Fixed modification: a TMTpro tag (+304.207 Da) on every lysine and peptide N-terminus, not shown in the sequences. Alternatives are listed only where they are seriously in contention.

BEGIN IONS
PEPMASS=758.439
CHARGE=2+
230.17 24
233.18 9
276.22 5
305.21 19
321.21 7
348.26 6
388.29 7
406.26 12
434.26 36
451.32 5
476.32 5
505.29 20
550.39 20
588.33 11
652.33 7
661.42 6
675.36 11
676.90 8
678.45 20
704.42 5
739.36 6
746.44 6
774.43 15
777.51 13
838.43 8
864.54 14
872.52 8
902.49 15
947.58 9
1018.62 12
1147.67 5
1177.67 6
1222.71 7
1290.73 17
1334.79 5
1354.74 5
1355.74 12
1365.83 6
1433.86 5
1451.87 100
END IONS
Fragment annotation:
550.39: y2+
678.45: y3+
777.51: y4+
864.54: y5+
434.26: b1+
505.29: b2+
652.33: b3+
739.36: b4+
838.43: b5+
661.42: y3-NH3+
947.58: y6-CH4SO+
1018.62: y7-CH4SO+
588.33: b3-CH4SO+
675.36: b4-CH4SO+
774.43: b5-CH4SO+
902.49: b6-CH4SO+
1334.79: b7-CH4SO+
406.26: a1+
305.21: whole tag
Likeliest peptide: EAM[+15.9949]SVQKV - 0.99
Mods: oxidation on M3
Calculated mass: 1514.8624 Da
Bond coverage: 6 of 7
Taxon: Mus musculus
Stretches of unproven order: K7-V8

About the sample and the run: Sample organism: Mus musculus. Recorded for this sample: strain: C57BL/6J; genotype: wild type; mixed in run: ages 6, 15, 24 and 30 months. Digestion was done with trypsin. Mass spectrometer used: Orbitrap Fusion Lumos.